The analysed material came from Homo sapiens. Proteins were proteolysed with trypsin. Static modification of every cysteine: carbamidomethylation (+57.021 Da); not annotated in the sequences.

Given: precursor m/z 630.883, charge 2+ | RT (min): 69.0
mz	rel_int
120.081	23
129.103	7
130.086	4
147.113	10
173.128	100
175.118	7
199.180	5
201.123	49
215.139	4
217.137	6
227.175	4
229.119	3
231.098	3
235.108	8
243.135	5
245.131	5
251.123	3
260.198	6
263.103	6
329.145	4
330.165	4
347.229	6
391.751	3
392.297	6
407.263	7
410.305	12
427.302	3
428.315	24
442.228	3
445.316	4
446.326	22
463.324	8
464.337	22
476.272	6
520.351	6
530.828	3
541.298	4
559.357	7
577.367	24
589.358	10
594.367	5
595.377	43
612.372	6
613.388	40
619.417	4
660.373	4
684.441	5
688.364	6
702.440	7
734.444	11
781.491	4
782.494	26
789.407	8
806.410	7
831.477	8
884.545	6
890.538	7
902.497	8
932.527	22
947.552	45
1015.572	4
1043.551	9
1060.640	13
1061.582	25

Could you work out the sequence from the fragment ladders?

Precursor m/z 630.883, charge 2+, neutral mass 1259.751 Da.

Series: y; read from: C-terminus; start: water plus a proton (19.018):
y1 147.113: +128.095 = K
y2 260.198: +113.085 = L/I
y3 407.263: +147.065 = F
y4 520.351: +113.088 = L/I
y5 619.417: +99.066 = V
y6 734.444: +115.027 = D
y? 890.538: +156.094 = perhaps R, or G + V (order unknown)
y? 947.552: +57.014 = G
y? 1060.640: +113.088 = L/I
What remains between the final y ion and the whole peptide (MH+)? 200.12 = perhaps L/I + S, or T + V (order unknown)

What the steps support is <200.12>LG<156.094>DVLFLK; they leave the rest open. Each L may be isoleucine.

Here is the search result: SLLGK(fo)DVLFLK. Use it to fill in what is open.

SL weighs 200.116, for the gap of 200.12.
K(fo) weighs 156.090, for the gap of 156.094.
The peptide's calculated mass is 1259.749 Da.

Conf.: fairly confident, 90%
Annotated peaks:
- a2, 173.128
- b2, 201.123
- y8, 947.552
- immonium F, 120.081
- y9, 1060.640
- y6, 734.444
- y1, 147.113
- y1-H2O, 129.103
- y7, 890.538
- y3, 407.263
- y4, 520.351
- y2, 260.198
- y5, 619.417
- y1-NH3, 130.086
- internal-GK(fo)D, 329.145
- internal-LGK(fo)D, 442.228
- y9 2+, 530.828